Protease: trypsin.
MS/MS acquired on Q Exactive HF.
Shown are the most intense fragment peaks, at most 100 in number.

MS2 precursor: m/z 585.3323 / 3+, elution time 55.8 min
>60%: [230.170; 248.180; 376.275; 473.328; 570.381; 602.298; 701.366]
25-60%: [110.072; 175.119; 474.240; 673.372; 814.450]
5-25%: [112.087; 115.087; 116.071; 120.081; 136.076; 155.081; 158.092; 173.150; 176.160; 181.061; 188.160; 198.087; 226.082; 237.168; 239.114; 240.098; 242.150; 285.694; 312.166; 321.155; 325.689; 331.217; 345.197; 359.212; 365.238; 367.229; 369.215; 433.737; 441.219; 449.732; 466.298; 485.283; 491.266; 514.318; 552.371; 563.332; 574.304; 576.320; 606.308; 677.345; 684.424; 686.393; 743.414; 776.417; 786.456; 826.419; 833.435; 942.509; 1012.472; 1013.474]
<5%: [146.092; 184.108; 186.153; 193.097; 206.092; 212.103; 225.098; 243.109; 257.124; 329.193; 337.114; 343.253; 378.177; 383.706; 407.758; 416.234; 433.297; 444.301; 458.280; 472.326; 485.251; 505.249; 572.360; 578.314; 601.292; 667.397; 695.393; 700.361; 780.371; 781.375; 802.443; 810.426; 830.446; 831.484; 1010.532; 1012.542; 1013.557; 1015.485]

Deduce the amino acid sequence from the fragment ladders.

Precursor (3+) at m/z 585.3323: neutral mass 1752.975 Da.

y ladder (C-terminus first), start = water + proton (19.018):
y1 376.275: +357.257 = K(+229.16)
y2 473.328: +97.053 = P
y3 570.381: +97.053 = P
y4 684.424: +114.043 = N
Intact peptide (MH+) less the final y ion: 1069.56 = a stretch of undetermined residues

The b series is read from the N-terminus and starts from a proton (1.007):
b1 359.212: +358.205 = E with the terminal +229.16
b2 474.240: +115.028 = D
b3 602.298: +128.058 = Q
b4 701.366: +99.068 = V
b5 814.450: +113.084 = L/I
b6 942.509: +128.059 = Q

Given the precursor mass, the b ion at 942.509 and the y ion at 684.424 break bonds that are 128.06 apart: Q

The assignment is (tmt)-EDQVLQQNPPK(tmt), and calculation gives its mass as 1752.978 Da. The mass differences alone cannot distinguish L from I.

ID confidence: 99%
Peak annotations:
  184.11 int(NP-CO)
  212.10 int(NP)
  230.17 whole tag
  237.17 y2(2+)
  242.15 int(LQ)
  243.11 int(QN)
  257.12 int(QQ)
  285.69 y3(2+)
  331.22 a1
  359.21 b1
  376.28 y1
  473.33 y2
  474.24 b2
  552.37 y3-H2O
  570.38 y3
  574.30 a3
  602.30 b3
  667.40 y4-NH3
  673.37 a4
  684.42 y4
  701.37 b4
  786.46 a5
  814.45 b5
  942.51 b6